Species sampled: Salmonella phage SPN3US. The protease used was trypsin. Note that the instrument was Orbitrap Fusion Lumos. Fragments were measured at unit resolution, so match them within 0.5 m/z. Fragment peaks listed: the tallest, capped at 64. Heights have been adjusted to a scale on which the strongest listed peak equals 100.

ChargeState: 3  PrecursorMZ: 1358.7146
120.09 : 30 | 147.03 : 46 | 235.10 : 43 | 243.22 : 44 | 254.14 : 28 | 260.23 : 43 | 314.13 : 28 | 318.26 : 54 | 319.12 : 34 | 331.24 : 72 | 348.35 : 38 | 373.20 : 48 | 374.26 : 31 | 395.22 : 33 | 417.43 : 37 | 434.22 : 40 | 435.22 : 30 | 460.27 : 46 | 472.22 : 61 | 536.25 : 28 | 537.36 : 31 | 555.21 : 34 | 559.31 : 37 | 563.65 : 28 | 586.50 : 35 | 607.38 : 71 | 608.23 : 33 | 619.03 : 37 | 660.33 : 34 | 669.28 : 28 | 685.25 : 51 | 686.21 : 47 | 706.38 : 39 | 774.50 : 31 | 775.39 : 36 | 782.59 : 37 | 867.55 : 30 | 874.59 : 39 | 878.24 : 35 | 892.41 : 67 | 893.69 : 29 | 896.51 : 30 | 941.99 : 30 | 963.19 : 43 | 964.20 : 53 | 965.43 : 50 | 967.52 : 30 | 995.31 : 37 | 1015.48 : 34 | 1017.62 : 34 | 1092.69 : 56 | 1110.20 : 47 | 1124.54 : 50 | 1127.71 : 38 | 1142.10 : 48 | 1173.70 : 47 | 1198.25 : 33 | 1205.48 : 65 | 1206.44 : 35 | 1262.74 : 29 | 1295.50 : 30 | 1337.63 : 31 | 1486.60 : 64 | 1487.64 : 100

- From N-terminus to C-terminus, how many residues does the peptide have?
  Peptide length = 37 residues.

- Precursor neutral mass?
  4073.122 Da, from (m/z − 1.00728) × 3.

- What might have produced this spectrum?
  * SM(ox)TVTTM(ox)GQRPTKPLPFQVNVIEPAILEAGEVFEAIK (confident, 99%)

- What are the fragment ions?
  120.09 Imm-F, 147.03 y1, 235.10 b2, 260.23 y2, 314.13 y3-NH3, 331.24 y3, 460.27 y4, 536.25 b5, 563.65 b10^2, 607.38 y5, 608.23 y5+i, 706.38 y6, 892.41 y8, 1017.62 b18^2, 1092.69 y10, 1124.54 b20^2, 1173.70 b21^2, 1486.60 y14